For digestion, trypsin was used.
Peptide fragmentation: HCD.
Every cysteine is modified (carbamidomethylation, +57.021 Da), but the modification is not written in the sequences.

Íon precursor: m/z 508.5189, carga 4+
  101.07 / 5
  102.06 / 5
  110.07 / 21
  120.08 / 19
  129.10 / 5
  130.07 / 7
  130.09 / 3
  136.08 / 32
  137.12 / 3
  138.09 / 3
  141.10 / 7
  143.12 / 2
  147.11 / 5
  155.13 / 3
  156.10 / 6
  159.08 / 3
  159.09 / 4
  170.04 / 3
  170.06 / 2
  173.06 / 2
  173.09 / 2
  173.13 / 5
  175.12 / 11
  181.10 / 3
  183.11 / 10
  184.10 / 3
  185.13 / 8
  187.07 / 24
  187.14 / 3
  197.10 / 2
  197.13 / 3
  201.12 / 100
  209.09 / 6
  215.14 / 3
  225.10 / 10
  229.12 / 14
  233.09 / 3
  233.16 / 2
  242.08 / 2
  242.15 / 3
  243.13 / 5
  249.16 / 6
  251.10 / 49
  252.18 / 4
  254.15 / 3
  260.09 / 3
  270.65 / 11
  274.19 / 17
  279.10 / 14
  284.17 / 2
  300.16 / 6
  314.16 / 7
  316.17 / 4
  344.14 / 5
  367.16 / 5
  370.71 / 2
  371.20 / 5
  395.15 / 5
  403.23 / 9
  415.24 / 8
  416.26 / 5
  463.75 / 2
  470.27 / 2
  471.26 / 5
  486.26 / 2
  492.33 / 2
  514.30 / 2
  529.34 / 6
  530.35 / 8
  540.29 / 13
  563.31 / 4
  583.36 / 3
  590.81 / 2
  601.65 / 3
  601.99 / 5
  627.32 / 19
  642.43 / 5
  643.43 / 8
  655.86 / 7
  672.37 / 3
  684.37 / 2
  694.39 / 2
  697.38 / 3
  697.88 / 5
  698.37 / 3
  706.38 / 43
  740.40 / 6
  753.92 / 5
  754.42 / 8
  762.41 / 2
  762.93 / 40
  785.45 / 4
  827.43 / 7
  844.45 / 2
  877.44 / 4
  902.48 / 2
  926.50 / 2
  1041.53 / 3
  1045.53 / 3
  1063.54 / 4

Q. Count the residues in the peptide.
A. A total of 17 residues.

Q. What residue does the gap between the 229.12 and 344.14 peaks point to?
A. A gap of 115.02 fits aspartate (D), residue mass 115.03.

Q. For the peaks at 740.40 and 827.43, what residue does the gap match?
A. Gap: 87.03 | Match: serine (S) | Residue mass: 87.03

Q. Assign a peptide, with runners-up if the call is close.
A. DLDYLTIRDVSLSHEVR
Reliability: 0.99
Runners-up: n/a

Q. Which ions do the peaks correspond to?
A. {"102.06": "immonium E", "110.07": "immonium H", "136.08": "immonium Y", "175.12": "y1", "187.14": "LT-28 internal", "197.10": "SH-28 internal", "197.13": "LT-18 internal", "201.12": "a2", "215.14": "LT internal", "225.10": "SH internal", "229.12": "b2", "251.10": "DY-28 internal", "270.65": "y4^2+", "274.19": "y2", "279.10": "DY internal", "314.16": "y5^2+", "344.14": "b3", "370.71": "y6^2+", "371.20": "RDV internal", "403.23": "y3", "463.75": "y8^2+", "471.26": "y12^3+", "486.26": "TIRD internal", "540.29": "y4", "563.31": "y14^3+", "590.81": "y10-17^2+", "601.65": "y15^3+", "601.99": "y15^3+ M+1", "627.32": "y5", "655.86": "y11^2+", "697.38": "y12-18^2+", "697.88": "y12-17^2+", "706.38": "y12^2+", "740.40": "y6", "753.92": "y13-18^2+", "754.42": "y13-17^2+", "762.93": "y13^2+", "827.43": "y7", "844.45": "y14^2+", "926.50": "y8", "1041.53": "y9"}

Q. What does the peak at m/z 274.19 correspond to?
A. The peak at m/z 274.19 comes from y2, that is, the last 2 residues (VR), charge 1+.

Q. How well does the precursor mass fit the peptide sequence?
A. The expected m/z is 508.5181, making the error +1.6 ppm.